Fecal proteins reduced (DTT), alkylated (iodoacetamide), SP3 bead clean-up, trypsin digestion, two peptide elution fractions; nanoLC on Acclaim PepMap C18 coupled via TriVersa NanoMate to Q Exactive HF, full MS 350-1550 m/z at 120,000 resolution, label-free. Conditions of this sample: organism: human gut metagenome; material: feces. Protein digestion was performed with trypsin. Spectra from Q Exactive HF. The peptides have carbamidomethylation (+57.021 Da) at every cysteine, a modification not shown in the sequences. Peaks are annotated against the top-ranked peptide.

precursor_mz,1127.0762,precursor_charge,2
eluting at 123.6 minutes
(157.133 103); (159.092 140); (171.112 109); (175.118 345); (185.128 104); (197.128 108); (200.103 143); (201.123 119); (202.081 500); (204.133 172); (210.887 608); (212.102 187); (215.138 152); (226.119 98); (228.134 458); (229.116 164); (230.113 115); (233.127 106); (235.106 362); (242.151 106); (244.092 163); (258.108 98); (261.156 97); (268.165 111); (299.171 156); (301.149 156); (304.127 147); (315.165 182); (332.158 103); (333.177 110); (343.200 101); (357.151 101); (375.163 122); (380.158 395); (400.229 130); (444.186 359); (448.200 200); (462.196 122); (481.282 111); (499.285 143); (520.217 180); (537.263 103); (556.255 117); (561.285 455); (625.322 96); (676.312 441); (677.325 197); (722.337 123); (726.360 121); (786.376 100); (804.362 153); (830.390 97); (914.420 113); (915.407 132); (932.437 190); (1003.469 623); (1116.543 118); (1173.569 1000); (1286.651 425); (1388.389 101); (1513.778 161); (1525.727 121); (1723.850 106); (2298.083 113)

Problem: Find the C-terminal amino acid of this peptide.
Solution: Lysine (K)

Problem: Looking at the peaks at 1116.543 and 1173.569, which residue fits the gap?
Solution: With a residue mass of 57.021, glycine (G) matches the gap of 57.026.

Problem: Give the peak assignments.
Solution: y2 +GK at 204.133 | y3 +E at 333.177 | y4 +D at 448.200 | y5 +L at 561.285 | y6 +D at 676.312 | y7 +Q at 804.362 | y8 +Q at 932.437 | y9 +A at 1003.469 | y10 +L at 1116.543 | y11 +G at 1173.569 | y12 +L at 1286.651 | y14 +NL at 1513.778 | b2 +FS at 235.106 | y3-H2O at 315.165 | y8-H2O at 914.420 | y8-NH3 at 915.407 | b3-H2O at 380.158 | AL-CO internal at 157.133 | LG internal at 171.112 | AL internal at 185.128 | AQ internal at 200.103 | DL-CO internal at 201.123 | ASA-H2O internal at 212.102 | LN internal at 228.134 | DL internal at 229.116 | ASA internal at 230.113 | GLA internal at 242.151 | QD internal at 244.092 | ALN internal at 299.171

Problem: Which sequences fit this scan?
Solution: FSYASALNLLGLAQQDLDEGK
Reliability: 0.99
Other possibilities: none

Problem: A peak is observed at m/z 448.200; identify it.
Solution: m/z 448.200 represents y4, namely the last 4 residues (DEGK), charge 1+.